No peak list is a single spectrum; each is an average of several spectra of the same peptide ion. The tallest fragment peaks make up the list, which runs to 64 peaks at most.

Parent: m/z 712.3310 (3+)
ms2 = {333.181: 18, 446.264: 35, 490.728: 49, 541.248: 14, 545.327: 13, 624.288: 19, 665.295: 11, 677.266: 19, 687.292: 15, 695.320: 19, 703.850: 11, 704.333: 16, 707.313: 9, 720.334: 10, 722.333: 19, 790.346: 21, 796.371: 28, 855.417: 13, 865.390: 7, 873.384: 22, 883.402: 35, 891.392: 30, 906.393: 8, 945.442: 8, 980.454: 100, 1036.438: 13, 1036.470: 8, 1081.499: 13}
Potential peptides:
1) GAGMSC[Carbamidomethyl]IITYTPSTASQDFK (high)
Calculated monoisotopic mass: 2133.9711 Da | Share of listed intensity explained: 67% | Bond coverage: 9 of 19 | Order not fixed by the main ion series: G1-I7, S16-K20
Fragment assignments: 490.73 is y9++, 541.25 is y10++, 624.29 is y5, 677.27 is b7, 695.32 is y6, 790.35 is b8, 796.37 is y7, 865.39 is y8-H2O, 873.38 is b9-H2O, 883.40 is y8, 891.39 is b9, 980.45 is y9, 1036.44 is b10-H2O, 1081.50 is y10

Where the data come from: Sampled organism(s): Zea mays. The fragments were produced by CID.